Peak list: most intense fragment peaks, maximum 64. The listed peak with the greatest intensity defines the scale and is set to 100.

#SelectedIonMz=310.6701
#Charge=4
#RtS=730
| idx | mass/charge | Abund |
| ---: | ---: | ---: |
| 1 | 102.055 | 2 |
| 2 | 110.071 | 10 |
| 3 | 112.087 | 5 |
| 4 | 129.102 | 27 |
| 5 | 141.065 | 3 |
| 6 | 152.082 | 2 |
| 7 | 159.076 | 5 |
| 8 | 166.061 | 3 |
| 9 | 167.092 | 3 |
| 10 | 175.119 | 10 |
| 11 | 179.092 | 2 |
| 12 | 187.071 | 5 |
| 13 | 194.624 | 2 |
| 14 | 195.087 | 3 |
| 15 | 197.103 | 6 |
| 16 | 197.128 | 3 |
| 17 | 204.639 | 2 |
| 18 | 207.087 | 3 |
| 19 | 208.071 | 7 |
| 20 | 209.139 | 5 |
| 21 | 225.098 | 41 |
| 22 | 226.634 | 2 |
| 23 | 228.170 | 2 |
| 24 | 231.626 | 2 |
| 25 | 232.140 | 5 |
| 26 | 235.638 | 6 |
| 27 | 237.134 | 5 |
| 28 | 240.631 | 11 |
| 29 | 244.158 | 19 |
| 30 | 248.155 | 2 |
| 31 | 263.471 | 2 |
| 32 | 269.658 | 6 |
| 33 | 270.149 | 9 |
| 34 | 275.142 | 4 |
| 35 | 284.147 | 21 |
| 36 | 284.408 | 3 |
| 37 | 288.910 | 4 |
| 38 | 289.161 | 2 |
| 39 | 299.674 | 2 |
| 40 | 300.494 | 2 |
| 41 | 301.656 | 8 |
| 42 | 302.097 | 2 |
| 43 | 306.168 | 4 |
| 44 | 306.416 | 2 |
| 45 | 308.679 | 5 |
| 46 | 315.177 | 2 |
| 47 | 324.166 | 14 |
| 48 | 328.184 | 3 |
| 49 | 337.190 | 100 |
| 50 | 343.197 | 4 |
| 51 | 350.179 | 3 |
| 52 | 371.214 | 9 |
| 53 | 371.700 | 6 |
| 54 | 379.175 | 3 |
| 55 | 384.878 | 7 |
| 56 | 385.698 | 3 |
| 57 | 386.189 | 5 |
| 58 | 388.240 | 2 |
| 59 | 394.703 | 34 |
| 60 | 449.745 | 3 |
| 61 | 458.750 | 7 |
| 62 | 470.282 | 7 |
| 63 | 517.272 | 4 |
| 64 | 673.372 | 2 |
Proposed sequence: SHVKN(+0.98)GEVGRR
How sure: 0.99
Also possible: none
PTMs: deamidation on N5; Molecular formula: C50H86N20O17; Precursor error: +2.7 ppm; Intensity explained: 74%; Cleavages seen: 9 of 10; Residues the ladder does not order: G9-R10
Fragment matches:
102.055 immonium E
110.071 immonium H
112.087 immonium R-NH3
159.076 internal GE-CO
175.119 y1
187.071 internal GE
194.624 y3²⁺
197.103 a2
207.087 b2-H2O
209.139 internal HV-CO
225.098 b2
226.634 b4²⁺
228.170 internal VK
237.134 internal HV
244.158 y4²⁺
263.471 y7³⁺
275.142 b5-H2O²⁺
284.147 b5²⁺
288.910 y10⁴⁺
289.161 y10⁴⁺ 13C
299.674 y5-H2O²⁺
302.097 internal N(+0.98)GE
306.168 y8³⁺
308.679 y5²⁺
324.166 b3
328.184 y6-H2O²⁺
337.190 y6²⁺
343.197 internal VKN(+0.98)
371.214 y3-NH3
384.878 y10³⁺
385.698 y7-H2O²⁺
386.189 y7-NH3²⁺
388.240 y3
394.703 y7²⁺
449.745 y8-H2O²⁺
458.750 y8²⁺
470.282 y4-NH3
673.372 y6

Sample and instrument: Organism(s): Homo sapiens. Sample conditions: strain: HEK293T; material: cells. Cleaved with trypsin. The experiment used HCD for fragmentation.